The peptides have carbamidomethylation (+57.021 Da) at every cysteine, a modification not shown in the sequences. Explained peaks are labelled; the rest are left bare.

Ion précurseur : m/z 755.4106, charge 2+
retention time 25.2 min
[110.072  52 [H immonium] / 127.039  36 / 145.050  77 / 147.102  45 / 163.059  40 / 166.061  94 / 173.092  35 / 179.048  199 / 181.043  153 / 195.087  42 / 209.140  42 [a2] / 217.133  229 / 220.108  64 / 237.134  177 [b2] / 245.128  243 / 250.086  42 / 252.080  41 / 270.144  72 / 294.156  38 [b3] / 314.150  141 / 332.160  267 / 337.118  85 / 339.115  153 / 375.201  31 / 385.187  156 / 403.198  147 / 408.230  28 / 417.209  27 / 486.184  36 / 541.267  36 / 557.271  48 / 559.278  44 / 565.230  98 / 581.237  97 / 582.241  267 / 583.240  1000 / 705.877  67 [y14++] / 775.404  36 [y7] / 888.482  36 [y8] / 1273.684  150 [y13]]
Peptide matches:
- VHGSGALLQQTGSVR - probable, 85%
- another sequence or form - unlikely, 15%
PTMs: none
Error: +0.5 ppm
Share of listed intensity explained: 13%
Bonds covered: 5 of 14
Protein match: Flagellar associated protein (CHLRE_14g614850v5, A0A2K3CXH6)
Location: 1880-1894
Organism: Chlamydomonas reinhardtii
Observed mass: 1508.807 Da
Peptide ends: one end was not made by the enzyme
Residues whose order the peaks leave open: S4-L7, Q9-R15

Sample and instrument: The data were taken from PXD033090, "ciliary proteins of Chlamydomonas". The sample was taken from Chlamydomonas reinhardtii. Recorded for this sample: strain: 21gr (CC-1690, mt+); genotype: wild type; material: cilia. The peptides come from proteins digested with trypsin. Instrument used: Q Exactive HF. Fragmentation used: HCD.